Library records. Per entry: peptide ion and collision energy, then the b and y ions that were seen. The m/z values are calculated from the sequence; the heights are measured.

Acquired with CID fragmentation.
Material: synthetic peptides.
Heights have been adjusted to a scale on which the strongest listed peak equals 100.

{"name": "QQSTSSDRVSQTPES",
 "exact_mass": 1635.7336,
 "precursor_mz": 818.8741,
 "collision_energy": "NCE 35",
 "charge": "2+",
 "mz_array": [257.124, 332.145, 344.156, 433.193, 445.204, 452.230, 509.744, 532.236, 538.752, 553.260, 561.251, 602.781, 648.284, 653.305, 690.815, 701.831, 734.295, 747.352, 754.845, 766.353, 890.396, 903.453, 989.465, 1018.480, 1076.497, 1105.512, 1192.544, 1204.555, 1293.592, 1305.603, 1380.624, 1402.656],
 "intensity_array": [3, 88, 3, 47, 2, 1, 1, 3, 2, 2, 5, 1, 13, 7, 7, 23, 30, 14, 9, 96, 7, 26, 35, 11, 12, 10, 11, 58, 5, 100, 17, 3],
 "ion": ["b2", "y3", "b3", "y4", "b4", "y8++", "y9++", "b5", "b10++", "y10++", "y5", "b11++", "y6", "b12++", "y13++", "b13++", "b7", "y7", "y14++", "b14++", "b8", "y8", "b9", "y9", "b10", "y10", "y11", "b11", "y12", "b12", "y13", "b13"]}

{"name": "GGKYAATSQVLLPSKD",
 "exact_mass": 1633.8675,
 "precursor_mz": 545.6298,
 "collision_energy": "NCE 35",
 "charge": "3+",
 "mz_array": [223.616, 243.145, 262.140, 280.158, 336.700, 349.172, 368.685, 386.234, 406.208, 432.714, 446.225, 450.263, 477.246, 482.248, 493.779, 538.790, 559.309, 579.822, 595.332, 643.859, 649.330, 672.393, 687.375, 736.362, 751.422, 771.461, 864.421, 899.520, 963.489, 1076.573, 1189.658],
 "intensity_array": [2, 6, 3, 3, 4, 2, 1, 4, 1, 10, 100, 3, 3, 34, 4, 1, 46, 2, 57, 3, 8, 44, 12, 3, 49, 10, 7, 2, 4, 2, 2],
 "ion": ["y4++", "b3", "y2", "y5++", "y6++", "y3", "b8++", "y7++", "b4", "b9++", "y4", "y8++", "b5", "b10++", "y9++", "b11++", "y5", "y11++", "b12++", "b13++", "b7", "y6", "b14++", "b8", "b15++", "y7", "b9", "y8", "b10", "b11", "b12"]}

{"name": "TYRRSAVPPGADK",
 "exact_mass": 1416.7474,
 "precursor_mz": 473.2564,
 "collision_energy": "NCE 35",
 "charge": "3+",
 "mz_array": [147.113, 244.129, 262.140, 289.164, 292.656, 333.177, 342.190, 368.198, 390.198, 417.733, 421.219, 466.259, 487.251, 543.296, 578.815, 584.304, 636.328, 834.458],
 "intensity_array": [4, 2, 5, 3, 7, 3, 1, 3, 2, 10, 1, 2, 4, 21, 27, 12, 100, 2],
 "ion": ["y1", "y5++", "y2", "b4++", "y6++", "y3", "y7++", "b6++", "y4", "b7++", "b3", "b8++", "y5", "b10++", "b11++", "y6", "b12++", "b7"]}

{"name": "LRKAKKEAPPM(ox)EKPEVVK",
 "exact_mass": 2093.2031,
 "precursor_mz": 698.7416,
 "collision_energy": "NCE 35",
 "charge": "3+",
 "mz_array": [246.181, 345.250, 363.261, 427.782, 463.301, 511.827, 536.789, 571.345, 585.315, 597.419, 620.834, 633.871, 685.355, 725.514, 762.440, 813.450, 854.557, 875.488, 925.022, 925.594, 974.556, 975.518, 1072.571, 1169.623],
 "intensity_array": [8, 8, 4, 4, 31, 31, 12, 15, 100, 4, 27, 8, 12, 8, 8, 4, 23, 15, 12, 85, 42, 38, 12, 8],
 "ion": ["y2", "y3", "b6++", "b7++", "b8++", "b9++", "y9++", "y5", "y10++", "b5", "y11++", "b11++", "y12++", "b6", "b13++", "y14++", "b7", "b15++", "b16++", "b8", "b17++", "y8", "y9", "y10"]}

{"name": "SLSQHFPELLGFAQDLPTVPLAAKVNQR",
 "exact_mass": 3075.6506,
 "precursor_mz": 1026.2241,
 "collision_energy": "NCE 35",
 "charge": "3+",
 "mz_array": [417.220, 498.801, 516.289, 520.264, 548.335, 553.273, 605.317, 644.384, 647.385, 678.851, 700.341, 703.928, 714.370, 715.421, 761.441, 778.399, 786.458, 825.470, 835.912, 860.989, 892.454, 899.542, 926.437, 934.523, 940.981, 963.034, 991.505, 996.595, 1039.521, 1076.118, 1095.663, 1140.639, 1152.605, 1181.626, 1189.166, 1196.711, 1209.626, 1217.144, 1262.700, 1281.192, 1293.764, 1331.229, 1356.695, 1387.747, 1395.259, 1406.848, 1427.732, 1438.775, 1451.777, 1521.875, 1555.790, 1670.817, 1720.970, 1783.901],
 "intensity_array": [3, 13, 5, 1, 3, 6, 2, 5, 28, 2, 25, 20, 3, 10, 3, 3, 7, 3, 14, 7, 9, 6, 5, 5, 3, 15, 5, 97, 7, 6, 5, 3, 14, 5, 100, 5, 4, 2, 41, 1, 70, 20, 6, 1, 1, 7, 5, 3, 2, 4, 2, 10, 1, 11],
 "ion": ["y3", "y9++", "y4", "b9++", "y10++", "b5", "b11++", "y5", "y12++", "b12++", "b6", "y13++", "b13++", "y6", "y14++", "b14++", "y7", "y15++", "b15++", "y16++", "b16++", "y8", "b8", "y17++", "b17++", "y18++", "b18++", "y9", "b9", "y20++", "y10", "y21++", "b10", "b22++", "y22++", "y11", "b11", "b23++", "y23++", "b24++", "y12", "y24++", "b12", "b26++", "y25++", "y13", "b13", "y26++", "b27++", "y14", "b14", "b15", "y16", "b16"]}

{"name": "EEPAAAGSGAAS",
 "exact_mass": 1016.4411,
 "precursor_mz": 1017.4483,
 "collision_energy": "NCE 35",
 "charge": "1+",
 "mz_array": [449.199, 498.219, 520.236, 569.257, 591.273, 626.278, 713.310, 759.363, 770.332, 841.369, 888.406, 912.406],
 "intensity_array": [4, 2, 9, 8, 7, 4, 14, 83, 8, 52, 3, 100],
 "ion": ["y6", "b5", "y7", "b6", "y8", "b7", "b8", "y10", "b9", "b10", "y11", "b11"]}

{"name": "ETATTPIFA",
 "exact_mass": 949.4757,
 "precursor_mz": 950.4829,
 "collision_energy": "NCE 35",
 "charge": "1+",
 "mz_array": [447.260, 504.230, 548.308, 649.356, 714.367, 720.393, 861.435],
 "intensity_array": [100, 5, 11, 6, 11, 4, 19],
 "ion": ["y4", "b5", "y5", "y6", "b7", "y7", "b8"]}

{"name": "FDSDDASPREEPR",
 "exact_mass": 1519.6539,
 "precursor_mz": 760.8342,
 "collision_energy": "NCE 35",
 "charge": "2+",
 "mz_array": [272.172, 392.209, 401.214, 435.725, 471.244, 528.757, 530.257, 560.731, 580.189, 586.271, 629.787, 686.358, 687.300, 738.258, 783.411, 870.443, 941.480, 991.412, 1120.454, 1249.497, 1346.550],
 "intensity_array": [67, 3, 6, 2, 48, 39, 4, 1, 2, 2, 100, 2, 5, 4, 2, 2, 3, 1, 7, 69, 1],
 "ion": ["y2", "y6++", "y3", "y7++", "y8++", "y9++", "y4", "b10++", "b5", "y10++", "y11++", "y5", "y12++", "b7", "y6", "y7", "y8", "b9", "b10", "b11", "b12"]}

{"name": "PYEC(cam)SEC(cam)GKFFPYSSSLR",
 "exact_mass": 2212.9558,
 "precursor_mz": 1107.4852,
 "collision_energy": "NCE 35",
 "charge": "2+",
 "mz_array": [375.235, 390.166, 462.267, 549.299, 550.197, 637.229, 712.362, 751.808, 766.271, 809.415, 832.891, 876.855, 912.906, 926.302, 956.484, 977.427, 983.323, 1020.429, 1058.959, 1111.418, 1231.647, 1258.487, 1288.668, 1405.555, 1448.699, 1502.608, 1577.742, 1664.774, 1665.671, 1752.703, 1824.804, 1839.735],
 "intensity_array": [2, 4, 4, 7, 5, 2, 6, 2, 4, 100, 2, 5, 13, 5, 55, 18, 3, 1, 14, 3, 4, 17, 21, 54, 28, 4, 5, 9, 5, 6, 3, 1],
 "ion": ["y3", "b3", "y4", "y5", "b4", "b5", "y6", "b12++", "b6", "y7", "y14++", "b14++", "y15++", "b7", "y8", "y16++", "b8", "b17++", "y17++", "b9", "y10", "b10", "y11", "b11", "y12", "b12", "y13", "y14", "b13", "b14", "y15", "b15"]}

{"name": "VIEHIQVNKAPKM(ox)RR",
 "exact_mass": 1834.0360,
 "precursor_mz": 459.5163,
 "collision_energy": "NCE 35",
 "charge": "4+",
 "mz_array": [213.160, 352.205, 387.724, 415.240, 451.771, 498.621, 508.793, 541.635, 554.315, 558.327, 579.330, 622.356, 678.898, 720.404],
 "intensity_array": [4, 1, 3, 1, 1, 19, 5, 100, 2, 10, 42, 3, 7, 1],
 "ion": ["b2", "y5++", "y6++", "y10+++", "y7++", "y12+++", "y8++", "y13+++", "b14+++", "y9++", "y14+++", "y10++", "y11++", "b6"]}

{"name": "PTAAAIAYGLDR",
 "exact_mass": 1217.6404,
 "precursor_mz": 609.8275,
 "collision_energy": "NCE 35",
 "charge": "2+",
 "mz_array": [175.119, 199.108, 270.145, 290.146, 341.182, 403.230, 404.222, 412.219, 439.740, 460.251, 475.259, 510.777, 525.303, 561.301, 596.340, 623.315, 694.352, 759.404, 807.436, 816.425, 878.473, 929.509, 949.510, 1020.547, 1044.536, 1121.595],
 "intensity_array": [3, 5, 8, 5, 16, 7, 2, 30, 3, 42, 1, 3, 34, 6, 24, 61, 100, 18, 84, 6, 45, 14, 22, 35, 6, 8],
 "ion": ["y1", "b2", "b3", "y2", "b4", "y3", "y7++", "b5", "y8++", "y4", "y9++", "y10++", "b6", "y11++", "b7", "y5", "y6", "b8", "y7", "b9", "y8", "b10", "y9", "y10", "b11", "y11"]}

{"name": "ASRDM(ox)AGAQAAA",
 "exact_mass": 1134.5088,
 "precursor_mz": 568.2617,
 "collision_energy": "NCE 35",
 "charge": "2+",
 "mz_array": [232.129, 315.178, 360.188, 452.701, 488.246, 523.738, 532.743, 559.283, 648.277, 705.298, 706.319, 776.336, 904.394, 975.431],
 "intensity_array": [2, 1, 2, 6, 50, 100, 2, 10, 3, 2, 2, 6, 8, 3],
 "ion": ["y3", "b3", "y4", "b9++", "y6", "b11++", "y11++", "y7", "b6", "b7", "y8", "b8", "b9", "b10"]}